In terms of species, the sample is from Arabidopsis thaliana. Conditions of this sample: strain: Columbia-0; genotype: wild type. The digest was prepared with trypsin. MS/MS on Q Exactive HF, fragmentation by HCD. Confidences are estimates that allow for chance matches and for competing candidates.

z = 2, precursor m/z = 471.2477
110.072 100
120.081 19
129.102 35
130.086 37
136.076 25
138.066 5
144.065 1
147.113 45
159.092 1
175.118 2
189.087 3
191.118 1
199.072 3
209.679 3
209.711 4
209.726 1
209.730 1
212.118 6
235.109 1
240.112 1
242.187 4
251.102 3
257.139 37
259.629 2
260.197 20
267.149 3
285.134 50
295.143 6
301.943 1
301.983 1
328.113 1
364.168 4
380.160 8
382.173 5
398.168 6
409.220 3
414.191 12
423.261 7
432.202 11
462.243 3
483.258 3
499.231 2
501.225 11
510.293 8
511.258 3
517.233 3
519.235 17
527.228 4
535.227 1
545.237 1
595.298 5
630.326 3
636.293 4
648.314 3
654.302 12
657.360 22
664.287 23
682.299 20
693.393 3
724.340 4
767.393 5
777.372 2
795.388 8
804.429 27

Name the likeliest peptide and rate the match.
HFFSYLK
Assignment confidence: very high, 99%

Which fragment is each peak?
110.072,Imm-H
120.081,Imm-F
129.102,y1-H2O
130.086,y1-NH3
136.076,Imm-Y
147.113,y1
235.109,int(FS)
242.187,y2-H2O
251.102,int(SY)
257.139,a2
260.197,y2
267.149,int(FF-CO)
285.134,b2
295.143,int(FF)
364.168,int(FFS-H2O)
380.160,int(FSY-H2O)
382.173,int(FFS)
398.168,int(FSY)
414.191,b3-H2O
423.261,y3
432.202,b3
462.243,precursor-H2O++
501.225,b4-H2O
510.293,y4
511.258,int(FSYL)
519.235,b4
545.237,int(FFSY)
654.302,a5
657.360,y5
664.287,b5-H2O
682.299,b5
777.372,b6-H2O
795.388,b6
804.429,y6

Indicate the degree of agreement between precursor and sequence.
Taking 471.2476 as the calculated m/z, the error equals +0.2 ppm.

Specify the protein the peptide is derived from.
Putative calcium-transporting ATPase 13, plasma membrane-type (ACA13, Q9LIK7), residues 1006 to 1012; the same sequence is also encoded elsewhere (other genes: 3).